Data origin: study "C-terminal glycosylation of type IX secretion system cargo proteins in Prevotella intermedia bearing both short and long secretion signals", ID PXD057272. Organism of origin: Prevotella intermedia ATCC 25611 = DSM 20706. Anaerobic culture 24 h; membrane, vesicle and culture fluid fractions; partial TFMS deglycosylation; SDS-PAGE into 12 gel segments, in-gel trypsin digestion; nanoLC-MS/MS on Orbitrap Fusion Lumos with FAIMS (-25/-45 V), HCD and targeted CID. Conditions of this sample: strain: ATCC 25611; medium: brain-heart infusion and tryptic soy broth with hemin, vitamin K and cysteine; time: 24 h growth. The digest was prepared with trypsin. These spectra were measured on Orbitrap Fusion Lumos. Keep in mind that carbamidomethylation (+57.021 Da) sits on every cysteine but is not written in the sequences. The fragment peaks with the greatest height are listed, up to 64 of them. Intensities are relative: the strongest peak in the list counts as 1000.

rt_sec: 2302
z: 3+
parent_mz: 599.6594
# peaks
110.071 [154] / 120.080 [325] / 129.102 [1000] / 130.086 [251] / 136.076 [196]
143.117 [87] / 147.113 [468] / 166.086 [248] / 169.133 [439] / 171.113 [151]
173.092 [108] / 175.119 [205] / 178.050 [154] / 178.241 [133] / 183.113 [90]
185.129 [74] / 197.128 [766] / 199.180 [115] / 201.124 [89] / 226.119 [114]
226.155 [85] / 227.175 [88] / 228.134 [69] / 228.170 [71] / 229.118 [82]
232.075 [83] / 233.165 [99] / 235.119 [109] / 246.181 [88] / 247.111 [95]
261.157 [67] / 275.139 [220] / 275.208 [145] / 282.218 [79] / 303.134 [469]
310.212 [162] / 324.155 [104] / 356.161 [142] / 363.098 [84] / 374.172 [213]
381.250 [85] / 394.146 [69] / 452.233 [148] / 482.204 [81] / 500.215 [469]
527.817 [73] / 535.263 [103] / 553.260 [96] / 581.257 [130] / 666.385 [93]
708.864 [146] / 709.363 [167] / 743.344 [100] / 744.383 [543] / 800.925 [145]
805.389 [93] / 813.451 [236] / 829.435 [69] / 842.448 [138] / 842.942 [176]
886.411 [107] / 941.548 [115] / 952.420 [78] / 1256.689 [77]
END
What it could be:
#1 (+26.02)-LGIACSDLKFYEVKK: high
PTMs: an acetaldehyde adduct on the N-terminus | Monoisotopic mass: 1795.9542 Da | Precursor error: +1.2 ppm | Bond coverage: 11 of 14 | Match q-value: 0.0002 | Protein match: Aminomethyltransferase (gcvT, A0A246ET92) | Species: Prevotella intermedia | Measured neutral mass: 1795.956 Da | Residues whose order the peaks leave open: S6-D7, Y11-V13
Identified fragments: 120.080 [Imm-F] | 129.102 [y1-18] | 130.086 [y1-17] | 136.076 [Imm-Y] | 143.117 [internal-GI-28] | 147.113 [y1] | 169.133 [a2] | 171.113 [internal-GI] | 185.129 [internal-IA] | 197.128 [b2] | 201.124 [internal-DL-28] | 228.170 [internal-VK] | 229.118 [internal-DL] | 232.075 [internal-AC] | 275.208 [y2] | 282.218 [a3] | 310.212 [b3] | 363.098 [internal-CSD] | 381.250 [b4] | 527.817 [y8(2+)] | 666.385 [y5] | 708.864 [y11(2+)] | 709.363 [y11(2+) 13C] | 743.344 [b7] | 744.383 [y12(2+)] | 800.925 [y13(2+)] | 813.451 [y6] | 829.435 [y14(2+)] | 941.548 [y7] | 1256.689 [y10]